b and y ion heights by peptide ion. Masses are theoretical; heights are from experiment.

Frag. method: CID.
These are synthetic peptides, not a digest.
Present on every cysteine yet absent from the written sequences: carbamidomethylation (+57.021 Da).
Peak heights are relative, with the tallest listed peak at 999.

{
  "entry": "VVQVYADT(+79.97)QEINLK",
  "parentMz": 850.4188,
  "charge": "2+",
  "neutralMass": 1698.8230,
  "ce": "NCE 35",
  "mz_array": [260.197, 327.203, 374.240, 426.271, 487.324, 520.737, 556.255, 589.334, 616.366, 637.787, 660.372, 687.321, 744.425, 751.350, 775.398, 800.885, 925.439, 956.412, 1040.466, 1084.471, 1111.503, 1213.514, 1274.566, 1326.598, 1373.635, 1440.641, 1553.725],
  "intensity_array": [40, 150, 400, 170, 210, 10, 50, 140, 160, 60, 140, 40, 80, 250, 150, 999, 80, 30, 190, 80, 370, 220, 370, 390, 100, 120, 190],
  "label": ["y2+", "b3+", "y3+", "b4+", "y4+", "y8++", "y9++", "b5+", "y5+", "y10++", "b6+", "y11++", "y6+", "y12++", "b7+", "y13++", "y7+", "b8+", "y8+", "b9+", "y9+", "b10+", "y10+", "b11+", "y11+", "b12+", "b13+"]
}

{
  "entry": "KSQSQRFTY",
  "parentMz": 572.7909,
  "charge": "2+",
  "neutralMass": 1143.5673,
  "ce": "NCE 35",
  "mz_array": [182.081, 216.134, 283.129, 344.193, 358.196, 401.198, 430.197, 431.730, 465.227, 482.254, 508.743, 559.283, 586.298, 714.357, 715.385, 801.389, 862.453, 929.448, 963.501, 1016.480],
  "intensity_array": [111, 37, 351, 37, 74, 55, 55, 222, 185, 999, 351, 74, 55, 92, 148, 185, 537, 185, 111, 759],
  "label": ["y1+", "b2+", "y2+", "b3+", "b6++", "y6++", "y3+", "b7++", "y7++", "b8++", "y8++", "b5+", "y4+", "y5+", "b6+", "y6+", "b7+", "y7+", "b8+", "y8+"]
}

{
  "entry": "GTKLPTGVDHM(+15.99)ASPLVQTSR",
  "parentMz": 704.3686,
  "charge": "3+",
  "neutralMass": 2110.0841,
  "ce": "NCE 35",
  "mz_array": [287.171, 363.199, 400.255, 400.735, 491.257, 497.308, 503.769, 577.287, 590.326, 598.356, 612.806, 621.817, 655.377, 656.322, 679.330, 754.446, 757.375, 761.390, 800.462, 807.899, 810.924, 856.425, 869.473, 874.954, 887.495, 912.967, 958.532, 977.015, 1006.532, 1105.567, 1242.626],
  "intensity_array": [20, 10, 200, 50, 30, 10, 10, 60, 30, 20, 40, 100, 20, 120, 30, 20, 30, 20, 150, 20, 20, 999, 40, 10, 60, 230, 60, 20, 20, 10, 10],
  "label": ["b3+", "y3+", "b4+", "y7++", "y4+", "b5+", "b10++", "b11++", "y5+", "b6+", "b12++", "y11++", "b7+", "b13++", "y12++", "b8+", "y14++", "b15++", "y7+", "y15++", "b16++", "y16++", "b9+", "b17++", "y8+", "y17++", "y9+", "y18++", "b10+", "y10+", "y11+"]
}

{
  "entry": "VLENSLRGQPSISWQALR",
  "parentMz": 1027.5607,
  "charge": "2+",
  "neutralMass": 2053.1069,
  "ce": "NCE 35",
  "mz_array": [359.240, 456.245, 487.299, 529.293, 543.277, 591.317, 593.322, 647.859, 656.361, 673.378, 691.375, 699.884, 756.426, 760.410, 784.415, 799.942, 812.462, 848.444, 856.963, 869.484, 873.494, 883.963, 921.484, 940.505, 960.526, 978.026, 997.543, 1057.579, 1094.595, 1181.627, 1185.637, 1242.659, 1294.711, 1381.743, 1398.760, 1567.823, 1695.881, 1766.918, 1880.002],
  "intensity_array": [21, 11, 43, 11, 21, 11, 11, 21, 54, 64, 32, 43, 97, 140, 32, 107, 204, 183, 999, 75, 86, 43, 64, 64, 43, 97, 473, 580, 21, 64, 75, 451, 161, 161, 11, 54, 86, 32, 140],
  "label": ["y3+", "b4+", "y4+", "y9++", "b5+", "b11++", "y10++", "b12++", "b6+", "y5+", "b13++", "y12++", "y13++", "y6+", "b14++", "y14++", "b7+", "b15++", "y15++", "b8+", "y7+", "b16++", "y16++", "b17++", "y8+", "y17++", "b9+", "y9+", "b10+", "b11+", "y10+", "y11+", "b12+", "b13+", "y12+", "b14+", "b15+", "b16+", "b17+"]
}

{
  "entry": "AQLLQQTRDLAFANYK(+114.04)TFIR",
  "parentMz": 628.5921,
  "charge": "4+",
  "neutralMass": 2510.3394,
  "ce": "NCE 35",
  "mz_array": [200.103, 313.187, 435.271, 471.264, 528.285, 536.319, 563.804, 576.978, 637.338, 653.346, 672.857, 728.899, 729.399, 771.422, 778.457, 786.912, 941.520, 1055.563],
  "intensity_array": [40, 30, 20, 10, 30, 50, 10, 10, 10, 30, 20, 20, 10, 999, 30, 20, 10, 10],
  "label": ["b2+", "b3+", "y3+", "y6++", "y7++", "y4+", "y8++", "y13+++", "y9++", "y15+++", "y10++", "b13++", "y11++", "y18+++", "y5+", "y12++", "y6+", "y7+"]
}

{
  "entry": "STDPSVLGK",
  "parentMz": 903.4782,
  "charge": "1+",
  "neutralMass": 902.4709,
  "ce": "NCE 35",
  "mz_array": [317.218, 416.287, 503.319, 587.267, 600.372, 700.351, 715.398, 757.373],
  "intensity_array": [70, 20, 10, 70, 999, 180, 40, 60],
  "label": ["y3+", "y4+", "y5+", "b6+", "y6+", "b7+", "y7+", "b8+"]
}

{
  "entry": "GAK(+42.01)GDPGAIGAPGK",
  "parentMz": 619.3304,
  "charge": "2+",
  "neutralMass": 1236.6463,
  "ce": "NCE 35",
  "mz_array": [204.134, 299.171, 301.187, 313.151, 335.698, 356.193, 372.224, 384.224, 405.211, 429.246, 433.722, 441.738, 469.241, 470.248, 471.220, 542.330, 546.278, 555.301, 568.273, 590.820, 613.367, 670.388, 696.331, 767.441, 809.415, 866.437, 882.468, 937.474, 939.489, 1034.526, 1091.548, 1109.595],
  "intensity_array": [20, 290, 430, 20, 839, 40, 40, 30, 40, 210, 30, 40, 20, 80, 290, 160, 60, 999, 40, 100, 160, 30, 100, 410, 200, 30, 50, 420, 350, 10, 30, 10],
  "label": ["y2+", "b3+", "y3+", "b7++", "y8++", "b4+", "y4+", "y9++", "b9++", "y5+", "b10++", "y10++", "b11++", "y11++", "b5+", "y6+", "b13++", "y12++", "b6+", "y13++", "y7+", "y8+", "b8+", "y9+", "b9+", "b10+", "y10+", "b11+", "y11+", "b12+", "b13+", "y12+"]
}

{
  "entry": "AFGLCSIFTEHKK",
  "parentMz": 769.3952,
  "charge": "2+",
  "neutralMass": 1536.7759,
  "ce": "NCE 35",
  "mz_array": [275.208, 276.134, 389.218, 395.216, 412.267, 451.758, 495.274, 541.309, 549.249, 575.290, 631.832, 636.281, 642.357, 660.342, 696.342, 733.877, 749.365, 789.425, 896.433, 902.509, 989.541, 997.481, 1126.524, 1149.572, 1262.656, 1263.583, 1319.678, 1391.678],
  "intensity_array": [120, 320, 240, 120, 360, 80, 80, 400, 200, 320, 160, 160, 599, 999, 599, 480, 360, 719, 80, 360, 639, 80, 40, 799, 80, 160, 80, 160],
  "label": ["y2+", "b3+", "b4+", "y6++", "y3+", "y7++", "y8++", "y4+", "b5+", "y9++", "y10++", "b6+", "y5+", "y11++", "b12++", "y12++", "b7+", "y6+", "b8+", "y7+", "y8+", "b9+", "b10+", "y9+", "y10+", "b11+", "y11+", "b12+"]
}

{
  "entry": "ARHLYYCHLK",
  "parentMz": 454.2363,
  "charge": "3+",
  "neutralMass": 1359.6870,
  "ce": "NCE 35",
  "mz_array": [130.602, 147.113, 183.106, 228.146, 239.648, 260.197, 279.147, 321.180, 360.679, 365.204, 397.256, 402.711, 442.210, 478.288, 482.727, 498.752, 551.256, 557.286, 567.282, 607.798, 641.352, 720.350, 804.415, 883.413, 964.446, 996.497, 1101.505],
  "intensity_array": [20, 70, 30, 80, 120, 100, 30, 420, 200, 589, 90, 170, 290, 779, 90, 390, 450, 380, 30, 659, 290, 999, 60, 260, 70, 20, 10],
  "label": ["y2++", "y1+", "b3++", "b2+", "b4++", "y2+", "y4++", "b5++", "y5++", "b3+", "y3+", "b6++", "y6++", "b4+", "b7++", "y7++", "b8++", "y4+", "y8++", "b9++", "b5+", "y5+", "b6+", "y6+", "b7+", "y7+", "b8+"]
}

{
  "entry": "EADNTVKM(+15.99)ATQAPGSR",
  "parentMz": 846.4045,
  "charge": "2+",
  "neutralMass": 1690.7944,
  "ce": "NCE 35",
  "mz_array": [316.114, 319.172, 416.225, 430.157, 467.724, 487.262, 488.724, 531.205, 581.306, 603.277, 615.321, 630.273, 631.830, 638.796, 687.322, 688.851, 716.369, 746.365, 758.368, 759.349, 781.883, 787.406, 905.403, 934.441, 976.440, 1062.536, 1077.488, 1161.604, 1205.547, 1262.652, 1276.584, 1430.658, 1491.722, 1517.690],
  "intensity_array": [20, 90, 989, 40, 20, 669, 90, 230, 60, 30, 190, 200, 130, 10, 20, 889, 460, 260, 40, 90, 350, 569, 150, 869, 120, 999, 70, 280, 230, 130, 320, 20, 20, 50],
  "label": ["b3+", "y3+", "y4+", "b4+", "y9++", "y5+", "b9++", "b5+", "y11++", "b11++", "y6+", "b6+", "y12++", "b12++", "b13++", "y13++", "y7+", "y14++", "b7+", "b15++", "y15++", "y8+", "b8+", "y9+", "b9+", "y10+", "b10+", "y11+", "b11+", "y12+", "b12+", "b14+", "y14+", "b15+"]
}

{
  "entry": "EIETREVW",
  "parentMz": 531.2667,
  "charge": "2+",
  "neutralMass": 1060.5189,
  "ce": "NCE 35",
  "mz_array": [205.097, 243.134, 315.166, 345.682, 372.177, 410.203, 429.222, 433.208, 466.745, 473.224, 589.309, 629.325, 819.400, 857.436, 932.484],
  "intensity_array": [200, 589, 10, 20, 80, 60, 210, 20, 20, 10, 10, 70, 999, 330, 50],
  "label": ["y1+", "b2+", "b5++", "y5++", "b3+", "y6++", "b7++", "y3+", "y7++", "b4+", "y4+", "b5+", "y6+", "b7+", "y7+"]
}